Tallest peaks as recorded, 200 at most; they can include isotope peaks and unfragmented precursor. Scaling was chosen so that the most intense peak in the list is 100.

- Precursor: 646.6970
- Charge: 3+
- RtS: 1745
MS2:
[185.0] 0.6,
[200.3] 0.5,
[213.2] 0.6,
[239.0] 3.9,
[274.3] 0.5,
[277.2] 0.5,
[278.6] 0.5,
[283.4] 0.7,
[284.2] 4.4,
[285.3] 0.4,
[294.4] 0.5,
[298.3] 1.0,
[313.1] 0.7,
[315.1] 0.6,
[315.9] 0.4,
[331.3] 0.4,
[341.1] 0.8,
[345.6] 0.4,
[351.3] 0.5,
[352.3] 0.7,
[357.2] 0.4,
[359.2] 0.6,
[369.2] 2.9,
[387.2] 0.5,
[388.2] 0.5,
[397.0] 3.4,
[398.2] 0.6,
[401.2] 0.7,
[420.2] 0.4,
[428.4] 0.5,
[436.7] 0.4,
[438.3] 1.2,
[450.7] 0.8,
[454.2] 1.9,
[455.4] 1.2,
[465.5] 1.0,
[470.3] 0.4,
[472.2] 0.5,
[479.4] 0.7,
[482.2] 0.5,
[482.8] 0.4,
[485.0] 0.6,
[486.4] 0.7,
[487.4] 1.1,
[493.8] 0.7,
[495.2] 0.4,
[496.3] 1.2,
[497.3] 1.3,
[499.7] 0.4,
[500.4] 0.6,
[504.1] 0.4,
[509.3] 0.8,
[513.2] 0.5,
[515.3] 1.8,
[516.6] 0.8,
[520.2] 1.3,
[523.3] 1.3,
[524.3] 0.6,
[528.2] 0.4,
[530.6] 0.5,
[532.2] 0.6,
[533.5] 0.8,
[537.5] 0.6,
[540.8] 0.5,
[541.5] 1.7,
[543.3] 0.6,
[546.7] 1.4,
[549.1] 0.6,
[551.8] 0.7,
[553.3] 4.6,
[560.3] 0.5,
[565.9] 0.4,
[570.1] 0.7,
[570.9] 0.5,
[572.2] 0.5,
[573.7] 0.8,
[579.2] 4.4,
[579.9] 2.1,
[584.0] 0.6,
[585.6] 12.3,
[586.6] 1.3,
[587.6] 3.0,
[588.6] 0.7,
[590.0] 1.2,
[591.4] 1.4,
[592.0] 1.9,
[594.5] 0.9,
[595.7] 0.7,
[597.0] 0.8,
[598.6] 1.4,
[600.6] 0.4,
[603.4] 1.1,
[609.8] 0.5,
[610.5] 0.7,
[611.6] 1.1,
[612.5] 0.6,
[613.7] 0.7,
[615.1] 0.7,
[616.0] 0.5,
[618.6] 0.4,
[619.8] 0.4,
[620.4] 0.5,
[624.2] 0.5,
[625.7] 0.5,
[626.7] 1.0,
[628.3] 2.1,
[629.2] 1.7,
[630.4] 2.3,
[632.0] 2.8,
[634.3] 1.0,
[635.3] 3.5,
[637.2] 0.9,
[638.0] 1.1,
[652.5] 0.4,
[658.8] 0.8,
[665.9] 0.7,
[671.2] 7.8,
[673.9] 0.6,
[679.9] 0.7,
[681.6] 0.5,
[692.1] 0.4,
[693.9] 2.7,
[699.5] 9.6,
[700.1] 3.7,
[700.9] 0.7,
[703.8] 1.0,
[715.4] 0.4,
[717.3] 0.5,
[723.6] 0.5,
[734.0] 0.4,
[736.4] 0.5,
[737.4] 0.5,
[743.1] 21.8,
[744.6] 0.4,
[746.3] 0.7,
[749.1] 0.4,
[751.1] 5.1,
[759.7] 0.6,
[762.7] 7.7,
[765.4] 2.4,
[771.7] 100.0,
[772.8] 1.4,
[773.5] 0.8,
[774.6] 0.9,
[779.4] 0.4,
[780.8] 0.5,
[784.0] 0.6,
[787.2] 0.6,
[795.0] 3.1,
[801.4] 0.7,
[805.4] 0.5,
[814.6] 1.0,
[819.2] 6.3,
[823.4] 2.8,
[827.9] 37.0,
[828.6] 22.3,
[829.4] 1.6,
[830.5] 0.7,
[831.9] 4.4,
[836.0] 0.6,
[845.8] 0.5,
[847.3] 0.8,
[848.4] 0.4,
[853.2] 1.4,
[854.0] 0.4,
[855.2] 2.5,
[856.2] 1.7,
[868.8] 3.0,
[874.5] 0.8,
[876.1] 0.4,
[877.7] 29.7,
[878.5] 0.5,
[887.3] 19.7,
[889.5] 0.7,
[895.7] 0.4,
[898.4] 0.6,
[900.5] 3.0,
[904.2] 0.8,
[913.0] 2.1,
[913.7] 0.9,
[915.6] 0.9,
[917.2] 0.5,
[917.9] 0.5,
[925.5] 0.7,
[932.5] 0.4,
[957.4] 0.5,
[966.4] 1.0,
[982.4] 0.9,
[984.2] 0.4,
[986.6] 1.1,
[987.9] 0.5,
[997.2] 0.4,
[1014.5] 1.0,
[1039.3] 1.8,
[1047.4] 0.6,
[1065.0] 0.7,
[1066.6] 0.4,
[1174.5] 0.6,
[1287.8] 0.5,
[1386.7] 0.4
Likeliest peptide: IAVIGSGPSGLAAADQLNKR
Reliability: high
Runners-up: -
Elemental formula: C83H144N26O27
Calculated monoisotopic mass: 1937.0694 Da
Bonds covered: 8 of 19
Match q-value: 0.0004
Observed mass: 1937.069 Da
Peak assignments:
mz,ion
284.2,b3
369.2,a4
579.2,y11(2+)
585.6,y18(3+)
632.0,b15-H2O(2+)
671.2,y13(2+)
699.5,y14(2+)
743.1,y15(2+)
771.7,y16(2+)
827.9,y17(2+)
877.7,y18(2+)
913.0,y19(2+)

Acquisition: The study's record names Acetobacterium wieringae and Anaerotignum neopropionicum DSM 3847. Conditions of this sample: strain: Acetobacterium wieringae strain JM + Anaerotignum neopropionicum DSM 3847; material: cell pellet; treatment: carbon monoxide with 20 mM acetate; medium: basal medium with 1 mM formate, 0.1 g/L yeast extract, 20 mM acetate, CO/N2/CO2 (50:30:20) headspace; time: day 15; extract: SDS lysate, in-gel trypsin digest; fraction: gel slice 1. The protease used was trypsin. Peptides were fragmented with CID and the spectra were recorded on LTQ Orbitrap. Fragment m/z values are accurate only to about 0.5.